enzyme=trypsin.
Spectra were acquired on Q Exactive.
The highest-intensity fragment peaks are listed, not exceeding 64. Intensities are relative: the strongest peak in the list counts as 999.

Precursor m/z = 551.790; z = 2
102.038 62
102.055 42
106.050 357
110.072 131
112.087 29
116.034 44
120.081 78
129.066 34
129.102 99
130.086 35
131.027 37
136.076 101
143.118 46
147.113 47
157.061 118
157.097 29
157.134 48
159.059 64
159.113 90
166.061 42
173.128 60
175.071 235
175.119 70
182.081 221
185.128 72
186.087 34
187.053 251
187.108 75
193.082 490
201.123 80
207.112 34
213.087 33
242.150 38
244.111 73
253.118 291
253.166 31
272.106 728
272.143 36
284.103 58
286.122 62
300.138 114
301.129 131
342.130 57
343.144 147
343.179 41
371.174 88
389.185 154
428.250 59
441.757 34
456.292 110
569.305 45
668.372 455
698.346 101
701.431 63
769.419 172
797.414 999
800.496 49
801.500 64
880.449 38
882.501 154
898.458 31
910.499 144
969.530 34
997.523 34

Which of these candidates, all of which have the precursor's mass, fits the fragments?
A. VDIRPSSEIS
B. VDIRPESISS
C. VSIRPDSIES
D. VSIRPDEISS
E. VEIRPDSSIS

Answer: D, VSIRPDEISS.

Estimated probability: 0.99
Ions assigned: b7 (797.414), y2 (193.082), b6 (668.372), y1 (106.050), y2-H2O (175.071), a7 (769.419), a8 (882.501), b8 (910.499), b4 (456.292), a2 (159.113), b2 (187.108), int(PDE) (342.130), immonium E (102.055), b9 (997.523), a9 (969.530), y8-H2O (898.458), immonium R-NH3 (112.087)